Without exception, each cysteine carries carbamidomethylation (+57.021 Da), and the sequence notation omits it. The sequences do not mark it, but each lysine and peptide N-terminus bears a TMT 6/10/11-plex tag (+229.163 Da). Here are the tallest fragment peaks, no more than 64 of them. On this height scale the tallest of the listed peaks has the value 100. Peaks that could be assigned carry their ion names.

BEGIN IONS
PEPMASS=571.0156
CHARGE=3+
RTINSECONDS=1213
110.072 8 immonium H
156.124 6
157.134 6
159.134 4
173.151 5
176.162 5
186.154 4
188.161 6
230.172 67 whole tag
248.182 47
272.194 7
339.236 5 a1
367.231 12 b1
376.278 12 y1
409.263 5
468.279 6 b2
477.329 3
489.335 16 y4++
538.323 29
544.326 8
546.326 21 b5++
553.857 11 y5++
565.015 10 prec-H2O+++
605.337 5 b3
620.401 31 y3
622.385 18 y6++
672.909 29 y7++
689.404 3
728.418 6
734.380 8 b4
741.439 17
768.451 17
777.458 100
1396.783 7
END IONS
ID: HTHEKPFK
ID confidence: 99%
Elemental formula: C71[13C]12H130N17[15N]3O18
Theoretical neutral mass: 1710.0186 Da
Precursor error: +3.7 ppm
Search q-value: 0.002
Measured neutral mass: 1710.025 Da
Order not fixed by the main ion series: P6-F7

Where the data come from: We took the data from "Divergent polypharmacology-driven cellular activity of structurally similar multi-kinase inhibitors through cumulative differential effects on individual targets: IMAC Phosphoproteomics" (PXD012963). The sample comes from Homo sapiens. Sample conditions: strain: NCI-H1155; material: cells; health: lung cancer cell line; dose: 1 µM; time: 3 h; extract: IMAC phosphopeptide enrichment; tmt channels: DMSO vehicle, foretinib, cabozantinib (duplicates each). Digestion protease: trypsin. Spectrometer: Q Exactive.